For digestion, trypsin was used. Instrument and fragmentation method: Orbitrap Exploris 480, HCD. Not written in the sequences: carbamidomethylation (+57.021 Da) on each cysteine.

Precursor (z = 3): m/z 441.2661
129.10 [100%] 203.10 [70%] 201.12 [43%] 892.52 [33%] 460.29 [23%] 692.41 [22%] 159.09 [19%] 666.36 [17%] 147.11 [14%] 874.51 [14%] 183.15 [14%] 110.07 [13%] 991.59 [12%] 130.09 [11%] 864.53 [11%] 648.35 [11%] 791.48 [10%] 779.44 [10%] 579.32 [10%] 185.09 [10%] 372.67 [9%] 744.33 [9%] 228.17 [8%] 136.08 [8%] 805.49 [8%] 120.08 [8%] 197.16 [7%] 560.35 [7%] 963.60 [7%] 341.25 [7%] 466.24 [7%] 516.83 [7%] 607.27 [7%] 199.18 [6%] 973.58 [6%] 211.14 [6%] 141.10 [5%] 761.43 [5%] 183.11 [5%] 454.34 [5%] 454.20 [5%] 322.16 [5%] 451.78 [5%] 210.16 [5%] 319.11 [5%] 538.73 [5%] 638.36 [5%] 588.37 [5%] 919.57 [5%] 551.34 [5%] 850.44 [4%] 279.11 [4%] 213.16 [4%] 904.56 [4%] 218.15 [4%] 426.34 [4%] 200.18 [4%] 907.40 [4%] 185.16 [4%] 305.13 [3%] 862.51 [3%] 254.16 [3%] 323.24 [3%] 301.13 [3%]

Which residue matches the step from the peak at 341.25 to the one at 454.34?
The spacing comes out at 113.09. That corresponds to leucine or isoleucine (L/I), residue mass 113.08.

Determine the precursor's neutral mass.
(m/z − 1.00728) × 3 = 1320.776 Da.

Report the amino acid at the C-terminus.
Serine, i.e. S.

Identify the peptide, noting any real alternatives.
- KVIIPRPDISPS, secure

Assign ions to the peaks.
203.10  y2
460.29  b8 2+
666.36  int PRPDIS
579.32  int PRPDI
185.09  y2-H2O
228.17  b2
560.35  b10 2+
341.25  b3
466.24  int PRPD
516.83  b9 2+
211.14  b2-NH3
454.34  b4
451.78  b8-NH3 2+
210.16  b2-H2O
919.57  b8
551.34  b10-H2O 2+
850.44  y8-H2O
426.34  a4
200.18  a2
323.24  b3-H2O